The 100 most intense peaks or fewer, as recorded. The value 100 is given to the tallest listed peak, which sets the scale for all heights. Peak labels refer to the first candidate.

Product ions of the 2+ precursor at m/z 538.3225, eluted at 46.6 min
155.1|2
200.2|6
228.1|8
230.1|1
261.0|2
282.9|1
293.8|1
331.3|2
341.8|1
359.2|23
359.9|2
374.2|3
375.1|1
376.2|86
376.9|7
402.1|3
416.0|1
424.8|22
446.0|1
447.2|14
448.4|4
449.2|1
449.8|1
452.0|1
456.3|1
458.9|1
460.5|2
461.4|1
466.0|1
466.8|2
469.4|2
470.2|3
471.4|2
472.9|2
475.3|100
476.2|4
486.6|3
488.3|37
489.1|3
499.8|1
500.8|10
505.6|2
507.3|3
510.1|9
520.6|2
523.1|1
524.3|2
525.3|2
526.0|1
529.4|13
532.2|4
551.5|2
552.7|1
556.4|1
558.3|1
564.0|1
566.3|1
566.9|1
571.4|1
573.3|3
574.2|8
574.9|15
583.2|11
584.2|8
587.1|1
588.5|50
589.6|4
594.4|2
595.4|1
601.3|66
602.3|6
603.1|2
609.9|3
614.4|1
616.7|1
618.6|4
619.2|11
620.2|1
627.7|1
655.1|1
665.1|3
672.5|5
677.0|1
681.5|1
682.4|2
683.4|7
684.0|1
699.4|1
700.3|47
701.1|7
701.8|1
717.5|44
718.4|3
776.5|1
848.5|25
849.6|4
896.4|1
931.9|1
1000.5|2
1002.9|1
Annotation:
- 376.2: y1+
- 475.3: y2+
- 588.5: y3+
- 717.5: y4+
- 848.5: y5+
- 424.8: y5++
- 228.1: b2+
- 488.3: b4+
- 601.3: b5+
- 700.3: b6+
- 470.2: b4-H2O+
- 583.2: b5-H2O+
- 682.4: b6-H2O+
- 683.4: b6-NH3+
- 200.2: a2+
- 331.3: a3+
- 573.3: a5+
- 672.5: a6+
- 529.4: precursor-H2O++
- 476.2: y2+ M+1
- 489.1: b4+ M+1
- 589.6: y3+ M+1
- 602.3: b5+ M+1
- 718.4: y4+ M+1
- 849.6: y5+ M+1
Matches:
  NLMEIVK[TMT6plex] 99%
Elemental formula: C45[13C]4H87N10[15N]O13S
Calculated monoisotopic mass: 1074.6310 Da
Explained intensity: 73%
Bonds covered: 5 of 6
Precursor neutral mass: 1074.630 Da
Order not fixed by the main ion series: N1-L2

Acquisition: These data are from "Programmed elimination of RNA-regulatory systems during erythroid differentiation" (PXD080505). Organisms in this study: Homo sapiens and Mus musculus. Sorted reticulocytes lysed in urea, reduced/alkylated, chloroform-methanol precipitated, Trypsin/LysC digested, TMT labeled, pooled, basic pH reversed-phase fractionated (12 fractions), nanoLC on Accucore C18, Orbitrap Lumos/Ascend with FAIMS in SPS-MS3 mode. The sample: material: sorted blood reticulocytes; method: TMT multiplexed, SPS-MS3 with FAIMS; fraction: BPRP fraction 03. Digestion enzyme: trypsin. Ion dissociation was performed by CID. Fragment tolerance: 0.5 m/z.